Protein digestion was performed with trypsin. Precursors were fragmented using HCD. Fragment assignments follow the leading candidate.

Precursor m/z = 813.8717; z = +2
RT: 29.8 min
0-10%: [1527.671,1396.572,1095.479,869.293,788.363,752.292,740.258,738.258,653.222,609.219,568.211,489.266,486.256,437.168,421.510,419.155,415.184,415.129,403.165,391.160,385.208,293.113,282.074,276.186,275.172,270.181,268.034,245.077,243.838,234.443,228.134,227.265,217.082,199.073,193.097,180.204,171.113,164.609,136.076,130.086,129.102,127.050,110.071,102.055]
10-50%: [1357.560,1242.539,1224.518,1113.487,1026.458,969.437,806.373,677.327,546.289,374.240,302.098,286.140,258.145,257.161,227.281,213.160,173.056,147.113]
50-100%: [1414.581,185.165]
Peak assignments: 147.113 y1 | 275.172 y2 | 374.240 y3 | 489.266 y4 | 546.289 y5 | 677.327 y6 | 806.373 y7 | 969.437 y8 | 1026.458 y9 | 1113.487 y10 | 1242.539 y11 | 1357.560 y12 | 1414.581 y13 | 1527.671 y14 | 213.160 b2 | 270.181 b3 | 385.208 b4 | 129.102 y1-H2O | 130.086 y1-NH3 | 257.161 y2-H2O | 258.145 y2-NH3 | 788.363 y7-H2O | 1095.479 y10-H2O | 1224.518 y11-H2O | 1396.572 y13-H2O | 185.165 a2 | 171.113 int. LG | 173.056 int. GD | 199.073 int. ES-H2O | 217.082 int. ES | 228.134 int. VQ | 245.077 int. DE | 286.140 int. LGD | 293.113 int. YE | 302.098 int. GDE | 403.165 int. MGDV | 415.184 int. LGDE | 437.168 int. ESGY | 102.055 imm E | 136.076 imm Y
ID: VLGDESGYEMGDVQK
Posterior probability: 0.99
Formula: C68H107N17O27S; Monoisotopic mass: 1625.7243 Da; Bond coverage: 14 of 14; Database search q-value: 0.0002; Neutral mass: 1625.729 Da; Peptide ends: one end was not made by the enzyme; Order taken from the database: none